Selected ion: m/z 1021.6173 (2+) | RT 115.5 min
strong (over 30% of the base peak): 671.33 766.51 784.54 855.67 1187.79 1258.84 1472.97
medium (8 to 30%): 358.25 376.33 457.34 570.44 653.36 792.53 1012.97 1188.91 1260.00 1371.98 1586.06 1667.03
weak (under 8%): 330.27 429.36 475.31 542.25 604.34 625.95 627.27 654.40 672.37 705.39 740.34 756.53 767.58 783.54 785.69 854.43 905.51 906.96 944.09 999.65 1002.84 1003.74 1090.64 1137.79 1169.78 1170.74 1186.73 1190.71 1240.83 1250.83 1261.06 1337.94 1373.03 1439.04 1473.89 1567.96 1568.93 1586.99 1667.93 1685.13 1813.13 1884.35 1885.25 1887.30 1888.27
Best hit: [TMT6plex]-QVITIAPANLSTEVK[TMT6plex]
Probability: 0.99
Monoisotopic mass: 2041.2189 Da | Precursor mass error: +0.6 ppm | Explained intensity: 91% | Bonds covered: 13 of 14 | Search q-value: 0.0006 | Order taken from the database: A8-N9
Peak identities: [(1187.79, "y9+"), (855.67, "b6+"), (1258.84, "y10+"), (784.54, "b5+"), (1472.97, "y12+"), (766.51, "b5-H2O+"), (671.33, "b4+"), (570.44, "b3+"), (457.34, "b2+"), (1188.91, "y9+ isotope"), (1371.98, "y11+"), (1586.06, "y13+"), (358.25, "b1+"), (1012.97, "p-H2O++"), (653.36, "b4-H2O+"), (1260.00, "y10+ isotope"), (792.53, "y5+"), (1667.03, "b14+"), (376.33, "y1+"), (1685.13, "y14+"), (1473.89, "y12+ isotope"), (475.31, "y2+"), (429.36, "a2+"), (756.53, "a5+"), (1250.83, "b10+"), (705.39, "y4+"), (905.51, "y6+"), (672.37, "b4+ isotope"), (1373.03, "y11+ isotope"), (330.27, "a1+"), (1170.74, "y9-NH3+"), (604.34, "y3+"), (1586.99, "y13+ isotope"), (1090.64, "y8+"), (785.69, "b5+ isotope"), (1137.79, "b9+"), (1240.83, "y10-H2O+"), (1169.78, "y9-H2O+"), (1667.93, "b14+ isotope"), (1337.94, "b11+"), (1439.04, "b12+")]

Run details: Organism of origin: Paratrimastix pyriformis. Recorded for this sample: material: cells; tmt channels: differential centrifugation subcellular fractions (LOPIT). Proteolysis was carried out with trypsin. The peptide ions were fragmented by CID; the mass spectrometer was Orbitrap Fusion. Expect fragment mass errors of up to 0.5 m/z.